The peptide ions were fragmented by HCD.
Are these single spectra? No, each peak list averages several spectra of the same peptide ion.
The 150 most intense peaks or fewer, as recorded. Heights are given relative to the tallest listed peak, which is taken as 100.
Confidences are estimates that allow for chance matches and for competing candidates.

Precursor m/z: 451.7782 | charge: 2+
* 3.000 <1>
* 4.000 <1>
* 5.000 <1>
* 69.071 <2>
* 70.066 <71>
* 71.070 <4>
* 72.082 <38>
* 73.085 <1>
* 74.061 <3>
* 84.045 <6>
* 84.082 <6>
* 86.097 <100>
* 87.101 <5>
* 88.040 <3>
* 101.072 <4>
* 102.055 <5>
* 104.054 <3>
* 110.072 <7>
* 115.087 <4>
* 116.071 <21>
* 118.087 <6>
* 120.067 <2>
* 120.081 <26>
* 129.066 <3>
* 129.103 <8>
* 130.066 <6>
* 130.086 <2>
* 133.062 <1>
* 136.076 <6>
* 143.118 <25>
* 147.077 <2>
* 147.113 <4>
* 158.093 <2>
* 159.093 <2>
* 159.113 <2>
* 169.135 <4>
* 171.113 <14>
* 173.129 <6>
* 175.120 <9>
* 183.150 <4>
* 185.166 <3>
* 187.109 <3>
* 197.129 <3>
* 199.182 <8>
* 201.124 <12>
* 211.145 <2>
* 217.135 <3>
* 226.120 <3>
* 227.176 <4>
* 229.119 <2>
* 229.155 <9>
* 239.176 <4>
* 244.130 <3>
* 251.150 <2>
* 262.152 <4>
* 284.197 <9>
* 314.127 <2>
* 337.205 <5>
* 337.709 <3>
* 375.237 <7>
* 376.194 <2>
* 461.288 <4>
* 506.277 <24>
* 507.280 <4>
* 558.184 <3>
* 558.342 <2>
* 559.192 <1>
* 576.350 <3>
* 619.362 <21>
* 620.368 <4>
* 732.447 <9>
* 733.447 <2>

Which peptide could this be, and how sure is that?
GLLLMISR (99%)

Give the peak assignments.
y1 (175.120) | y2 (262.152) | y3 (375.237) | y4 (506.277) | y5 (619.362) | y6 (732.447) | b2 (171.113) | b3 (284.197) | y1-NH3 (158.093) | a2 (143.118) | int IS-CO (173.129) | int LL-CO (199.182) | int IS (201.124) | int LL (227.176) | immonium L/I (86.097) | immonium M (104.054) | immonium L/I isotope (87.101) | y4 isotope (507.280) | y5 isotope (620.368) | y6 isotope (733.447)

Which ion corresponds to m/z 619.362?
The annotation at m/z 619.362 is y5, which stands for the last 5 residues (LMISR), charge 1+.

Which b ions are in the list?
b2 and b3.